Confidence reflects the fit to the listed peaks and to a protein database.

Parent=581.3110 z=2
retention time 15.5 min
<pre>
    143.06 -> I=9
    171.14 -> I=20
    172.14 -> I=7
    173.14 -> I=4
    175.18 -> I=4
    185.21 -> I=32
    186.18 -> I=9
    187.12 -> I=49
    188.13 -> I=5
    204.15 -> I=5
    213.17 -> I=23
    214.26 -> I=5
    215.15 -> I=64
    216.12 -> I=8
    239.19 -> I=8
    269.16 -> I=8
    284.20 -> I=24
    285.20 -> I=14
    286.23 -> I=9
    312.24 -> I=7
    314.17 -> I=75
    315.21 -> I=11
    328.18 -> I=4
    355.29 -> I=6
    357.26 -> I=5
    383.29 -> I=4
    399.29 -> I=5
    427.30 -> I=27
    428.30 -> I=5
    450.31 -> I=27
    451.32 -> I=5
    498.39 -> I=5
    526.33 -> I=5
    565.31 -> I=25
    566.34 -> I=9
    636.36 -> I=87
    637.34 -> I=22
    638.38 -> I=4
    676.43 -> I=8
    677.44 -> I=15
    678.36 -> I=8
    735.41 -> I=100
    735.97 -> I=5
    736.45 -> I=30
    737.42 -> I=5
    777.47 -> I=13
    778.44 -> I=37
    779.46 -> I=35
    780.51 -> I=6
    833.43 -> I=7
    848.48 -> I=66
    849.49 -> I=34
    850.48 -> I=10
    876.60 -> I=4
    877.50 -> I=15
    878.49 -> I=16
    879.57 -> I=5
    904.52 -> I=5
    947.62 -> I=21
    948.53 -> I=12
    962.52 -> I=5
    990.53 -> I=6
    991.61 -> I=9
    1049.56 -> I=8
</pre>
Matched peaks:
y1 +R 175.18
y4 +STS 450.31
y5 +D 565.31
y6 +A 636.36
y7 +V 735.41
y8 +L 848.48
y9 +V 947.62
b2 +DV 215.15
b3 +V 314.17
b4 +L 427.30
b5 +V 526.33
a2 187.12
a4 399.29
a5 498.39
b4 iso1 428.30
y4 iso1 451.32
y5 iso1 566.34
y6 iso1 637.34
y8 iso1 849.49
y9 iso1 948.53
Assignment: DVVLVADSTSR
Confidence: 0.99
Elemental formula: C48H84N14O19 | Calculated monoisotopic mass: 1160.6037 Da | Precursor error: +3.2 ppm | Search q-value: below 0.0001 | Taxon: Nitrosopumilus maritimus | Measured neutral mass: 1160.607 Da | Residues the ladder does not order: D1-V2, S8-S10

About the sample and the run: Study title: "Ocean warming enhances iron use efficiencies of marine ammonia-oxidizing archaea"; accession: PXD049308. The biological source of the sample is Nitrosopumilus maritimus SCM1. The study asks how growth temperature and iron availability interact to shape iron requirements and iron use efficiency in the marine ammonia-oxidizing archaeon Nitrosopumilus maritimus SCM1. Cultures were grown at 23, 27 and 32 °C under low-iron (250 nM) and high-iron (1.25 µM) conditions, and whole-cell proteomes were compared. Sample conditions: strain: SCM1; material: whole cells; medium: trace metal clean medium with 1 mM ammonia. Proteins were cut into peptides with trypsin. The measurements were made on Orbitrap Fusion. Fragment m/z values are accurate only to about 0.5.